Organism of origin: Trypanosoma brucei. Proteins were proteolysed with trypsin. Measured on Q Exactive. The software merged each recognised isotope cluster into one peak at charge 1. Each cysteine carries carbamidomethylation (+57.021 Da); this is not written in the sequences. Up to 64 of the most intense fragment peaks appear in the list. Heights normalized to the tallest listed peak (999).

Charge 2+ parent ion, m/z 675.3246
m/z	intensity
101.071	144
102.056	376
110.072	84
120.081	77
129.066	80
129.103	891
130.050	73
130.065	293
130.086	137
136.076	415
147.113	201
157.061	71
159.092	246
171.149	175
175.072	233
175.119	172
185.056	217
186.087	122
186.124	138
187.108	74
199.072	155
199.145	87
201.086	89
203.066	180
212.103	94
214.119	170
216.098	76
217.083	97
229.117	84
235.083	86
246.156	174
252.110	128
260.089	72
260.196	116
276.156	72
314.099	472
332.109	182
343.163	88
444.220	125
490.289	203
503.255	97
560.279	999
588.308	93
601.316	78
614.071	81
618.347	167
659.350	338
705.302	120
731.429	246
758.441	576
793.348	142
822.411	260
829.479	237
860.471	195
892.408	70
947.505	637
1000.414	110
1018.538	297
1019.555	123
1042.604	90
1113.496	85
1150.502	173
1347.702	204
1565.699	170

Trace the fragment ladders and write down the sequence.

The 2+ precursor at m/z 675.3246 corresponds to a neutral mass of 1348.635 Da.

With water plus a proton (19.018) as the starting point, the y ladder from the C-terminus reads:
y1 147.113: +128.095 = K
y2 260.196: +113.083 = L/I
y4 490.289: +230.093 = tentatively E + T, or M + V, order unknown
y5 618.347: +128.058 = Q
y6 731.429: +113.082 = L/I
y7 860.471: +129.042 = E
y8 947.505: +87.034 = S
y9 1018.538: +71.033 = A
Between the last y ion and the whole peptide (MH+): 331.10 = residues left unassigned

Series: b; read from: N-terminus; start: a proton (1.007):
b2 203.066: +202.059 = tentatively A + M, or D + S, order unknown
b3 332.109: +129.043 = E

The steps fix [202.059 Da]EASELQ[230.093 Da]LK, where a mass stands for residues that they leave open. Read L as L or I.

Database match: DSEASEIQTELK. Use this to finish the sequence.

DS weighs 202.059, for the gap of 202.059.
TE weighs 230.090, for the gap of 230.093.
Its calculated mass is 1348.636 Da, and the precursor gives 1348.635.

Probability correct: 99%
Peak assignments: 101.07 is immonium Q; 102.06 is immonium E; 129.10 is y_1-H2O; 130.09 is y_1-NH3; 147.11 is y_1; 175.07 is a_2; 185.06 is b_2-H2O; 203.07 is b_2; 260.20 is y_2; 314.10 is b_3-H2O; 332.11 is b_3; 490.29 is y_4; 601.32 is y_5-NH3; 618.35 is y_5; 731.43 is y_6; 860.47 is y_7; 947.51 is y_8; 1018.54 is y_9